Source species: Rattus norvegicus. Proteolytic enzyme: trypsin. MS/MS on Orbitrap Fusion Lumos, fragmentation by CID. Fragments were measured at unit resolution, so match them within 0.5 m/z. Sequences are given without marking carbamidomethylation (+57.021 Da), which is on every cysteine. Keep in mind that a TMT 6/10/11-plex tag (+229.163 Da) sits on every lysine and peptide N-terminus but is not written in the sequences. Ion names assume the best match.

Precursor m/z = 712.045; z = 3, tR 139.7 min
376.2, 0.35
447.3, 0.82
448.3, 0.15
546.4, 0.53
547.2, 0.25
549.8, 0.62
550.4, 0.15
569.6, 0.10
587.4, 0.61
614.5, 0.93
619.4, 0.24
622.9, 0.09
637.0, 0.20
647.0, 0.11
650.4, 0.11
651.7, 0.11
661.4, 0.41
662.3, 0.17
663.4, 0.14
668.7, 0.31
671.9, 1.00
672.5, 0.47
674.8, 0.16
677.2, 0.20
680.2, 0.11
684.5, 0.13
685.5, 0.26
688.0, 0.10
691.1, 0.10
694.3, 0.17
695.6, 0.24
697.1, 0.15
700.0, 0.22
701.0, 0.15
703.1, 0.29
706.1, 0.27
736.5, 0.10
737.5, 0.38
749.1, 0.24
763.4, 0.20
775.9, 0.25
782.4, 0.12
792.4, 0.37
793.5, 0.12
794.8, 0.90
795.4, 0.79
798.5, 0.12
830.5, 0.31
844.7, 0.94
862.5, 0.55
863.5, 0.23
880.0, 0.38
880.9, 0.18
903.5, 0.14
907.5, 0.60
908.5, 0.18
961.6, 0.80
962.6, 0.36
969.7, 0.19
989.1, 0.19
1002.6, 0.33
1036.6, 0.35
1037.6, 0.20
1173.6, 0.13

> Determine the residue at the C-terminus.
Lysine, i.e. K.

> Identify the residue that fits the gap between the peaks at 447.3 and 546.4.
The peaks are 99.1 apart, matching valine (V) with residue mass 99.1.

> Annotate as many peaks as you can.
y1 +K = 376.2, y2 +A = 447.3, y3 +V = 546.4, y4 +D = 661.4, y5 +M = 792.4, y6 +D = 907.5, y7 +E = 1036.6, y8 +H = 1173.6, y8^2 = 587.4, y9^2 +V = 637.0, b3 +QYE = 650.4, b4 +L = 763.4, b5 +V = 862.5, b6 +V = 961.6, b7^2 +H = 549.8, b8^2 +E = 614.5, b9^2 +D = 671.9, b10^2 +M = 737.5, b11^2 +D = 794.8, b12^2 +V = 844.7, b13^2 +A = 880.0, y12-H2O^2 = 798.5, parent-H2O^3 = 706.1, y2 M+1 = 448.3, y3 M+1 = 547.2, y4 M+1 = 662.3, y5 M+1 = 793.5, b5 M+1 = 863.5, y6 M+1 = 908.5, b6 M+1 = 962.6, y7 M+1 = 1037.6

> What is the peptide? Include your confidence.
- QYELVVHEDMDVAK (prob. 0.99)

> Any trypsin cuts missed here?
No, none.

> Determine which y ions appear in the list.
y1, y2, y3, y4, y5, y6, y7, y8 and y9.

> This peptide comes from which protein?
NADPH--cytochrome P450 reductase (Por, P00388), residues 244 to 257.

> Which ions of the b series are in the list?
b3, b4, b5, b6, b7, b8, b9, b10, b11, b12 and b13.